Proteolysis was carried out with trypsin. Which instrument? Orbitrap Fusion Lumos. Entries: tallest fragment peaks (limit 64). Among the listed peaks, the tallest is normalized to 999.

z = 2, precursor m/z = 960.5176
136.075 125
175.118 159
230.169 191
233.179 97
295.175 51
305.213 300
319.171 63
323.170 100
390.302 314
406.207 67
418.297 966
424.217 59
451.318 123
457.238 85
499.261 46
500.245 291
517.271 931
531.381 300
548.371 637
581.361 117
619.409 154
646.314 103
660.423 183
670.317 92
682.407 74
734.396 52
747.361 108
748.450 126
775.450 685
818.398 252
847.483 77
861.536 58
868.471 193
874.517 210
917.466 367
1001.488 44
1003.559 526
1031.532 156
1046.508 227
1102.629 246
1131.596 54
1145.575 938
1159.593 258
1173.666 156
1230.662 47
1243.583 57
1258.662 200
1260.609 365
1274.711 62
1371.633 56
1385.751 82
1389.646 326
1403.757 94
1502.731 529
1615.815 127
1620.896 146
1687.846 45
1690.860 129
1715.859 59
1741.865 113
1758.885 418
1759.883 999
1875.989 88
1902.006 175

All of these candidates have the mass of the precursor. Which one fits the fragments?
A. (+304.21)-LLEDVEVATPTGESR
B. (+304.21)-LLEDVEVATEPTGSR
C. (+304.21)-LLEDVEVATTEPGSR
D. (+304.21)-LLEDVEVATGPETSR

Which one? B, (+304.21)-LLEDVEVATEPTGSR.

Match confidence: high
Labelled peaks: {"418.297": "b1", "1145.575": "y11", "517.271": "y5", "775.450": "b4", "1502.731": "y14", "1003.559": "b6", "917.466": "y9", "1260.609": "y12", "1389.646": "y13", "390.302": "a1", "305.213": "whole tag", "531.381": "b2", "500.245": "y5-NH3", "818.398": "y8", "1102.629": "b7", "1046.508": "y10", "874.517": "b5", "660.423": "b3", "175.118": "y1", "1173.666": "b8", "747.361": "y7", "646.314": "y6", "1403.757": "b10", "1385.751": "b10-H2O", "319.171": "y3", "1274.711": "b9", "1243.583": "y12-NH3", "1371.633": "y13-H2O", "499.261": "y5-H2O"}